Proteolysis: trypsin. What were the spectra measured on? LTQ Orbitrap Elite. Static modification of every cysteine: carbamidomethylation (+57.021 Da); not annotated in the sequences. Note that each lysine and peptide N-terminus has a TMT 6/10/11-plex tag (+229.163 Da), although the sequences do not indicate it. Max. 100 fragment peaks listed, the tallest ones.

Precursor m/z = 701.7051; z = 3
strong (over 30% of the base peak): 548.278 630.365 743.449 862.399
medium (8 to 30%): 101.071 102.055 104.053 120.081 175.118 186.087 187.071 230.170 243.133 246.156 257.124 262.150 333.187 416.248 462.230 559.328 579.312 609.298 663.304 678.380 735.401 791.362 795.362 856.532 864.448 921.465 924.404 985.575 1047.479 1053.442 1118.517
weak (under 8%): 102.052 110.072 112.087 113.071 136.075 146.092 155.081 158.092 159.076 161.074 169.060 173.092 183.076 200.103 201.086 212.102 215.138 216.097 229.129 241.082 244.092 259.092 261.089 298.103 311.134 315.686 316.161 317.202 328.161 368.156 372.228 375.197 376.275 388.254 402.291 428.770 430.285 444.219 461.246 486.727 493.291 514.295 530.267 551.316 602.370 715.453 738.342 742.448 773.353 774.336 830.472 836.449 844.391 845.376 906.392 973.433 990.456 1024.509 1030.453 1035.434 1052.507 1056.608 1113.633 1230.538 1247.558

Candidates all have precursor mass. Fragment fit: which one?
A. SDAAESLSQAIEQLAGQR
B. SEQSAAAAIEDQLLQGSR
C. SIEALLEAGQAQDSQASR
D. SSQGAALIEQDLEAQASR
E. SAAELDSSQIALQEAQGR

Option C: SIEALLEAGQAQDSQASR.

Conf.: 0.99
Marked peaks:
743.449 b5+
630.365 b4+
548.278 y5+
862.399 y8+
856.532 b6+
791.362 y7+
559.328 b3+
102.055 imm E
175.118 y1+
1047.479 y10+
663.304 y6+
230.170 intact tag
985.575 b7+
1118.517 y11+
186.087 int. GQ
243.133 int. IE
257.124 int. AGQ
101.071 imm Q
262.150 y2+
333.187 y3+
715.453 a5+
183.076 int. EA-H2O
990.456 y9+
602.370 a4+
430.285 b2+
317.202 b1+
774.336 y7-NH3+
1247.558 y12+
461.246 y4+
244.092 int. QD
1030.453 y10-NH3+
973.433 y9-NH3+
158.092 y1-NH3+
1056.608 b8+
200.103 int. QA
486.727 y9-H2O++
1113.633 b9+
159.076 int. AS
215.138 int. IE-CO
328.161 int. QAQ
444.219 y4-NH3+
112.087 imm R-NH3
1230.538 y12-NH3+
216.097 int. SQ
773.353 y7-H2O+
201.086 int. EA
173.092 int. EA-CO
316.161 y3-NH3+
530.267 y5-H2O+
845.376 y8-NH3+
402.291 a2+
844.391 y8-H2O+